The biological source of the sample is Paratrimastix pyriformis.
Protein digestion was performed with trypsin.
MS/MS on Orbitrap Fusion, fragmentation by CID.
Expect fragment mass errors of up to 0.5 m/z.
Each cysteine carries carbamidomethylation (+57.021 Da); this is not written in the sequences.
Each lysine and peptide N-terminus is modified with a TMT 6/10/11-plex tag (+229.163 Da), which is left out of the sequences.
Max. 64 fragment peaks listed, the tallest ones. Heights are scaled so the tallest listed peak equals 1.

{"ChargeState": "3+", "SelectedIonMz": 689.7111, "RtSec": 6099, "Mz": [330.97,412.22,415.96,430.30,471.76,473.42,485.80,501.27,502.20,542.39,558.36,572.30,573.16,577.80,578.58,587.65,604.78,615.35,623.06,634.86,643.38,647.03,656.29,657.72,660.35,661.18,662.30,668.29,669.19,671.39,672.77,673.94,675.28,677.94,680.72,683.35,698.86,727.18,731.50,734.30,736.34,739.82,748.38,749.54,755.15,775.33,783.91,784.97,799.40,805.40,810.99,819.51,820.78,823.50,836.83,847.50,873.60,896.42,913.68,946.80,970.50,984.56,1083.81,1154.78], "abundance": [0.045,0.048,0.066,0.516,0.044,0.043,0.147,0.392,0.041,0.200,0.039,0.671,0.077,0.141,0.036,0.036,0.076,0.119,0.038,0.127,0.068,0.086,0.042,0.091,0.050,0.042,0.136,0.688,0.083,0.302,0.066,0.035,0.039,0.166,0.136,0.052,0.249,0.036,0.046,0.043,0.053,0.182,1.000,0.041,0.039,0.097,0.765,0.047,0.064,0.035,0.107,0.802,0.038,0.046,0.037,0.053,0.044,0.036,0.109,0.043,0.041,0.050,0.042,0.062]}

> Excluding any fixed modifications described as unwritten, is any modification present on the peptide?
No modification to report.

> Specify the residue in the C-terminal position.
R, that is, arginine.

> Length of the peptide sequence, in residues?
Length: 17 residues.

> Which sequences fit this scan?
#1 LHDDIFLANQVAAPTGR (high)

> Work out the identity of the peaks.
430.30 y4
485.80 b6++
501.27 y5
502.20 y5 13C
542.39 b7++
572.30 y6
573.16 y6 13C
577.80 b8++
623.06 y12++
634.86 b9++
671.39 y7
698.86 b10++
739.82 b11-H2O++ or b11-NH3++
748.38 b11++
775.33 b12-H2O++ or b12-NH3++
783.91 b12++
799.40 y8
805.40 b5-H2O
819.51 b13++
823.50 b5
896.42 y9-NH3
970.50 b6
984.56 y10
1154.78 b8

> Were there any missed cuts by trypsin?
No site was missed.

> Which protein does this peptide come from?
Polymorphic outer membrane protein (PAPYR_6115, A0ABQ8UFY3), residues 414 to 430.

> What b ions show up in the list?
b5, b6, b7, b8, b9, b10, b11, b12 and b13.

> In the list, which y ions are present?
y4, y5, y6, y7, y8, y10 and y12.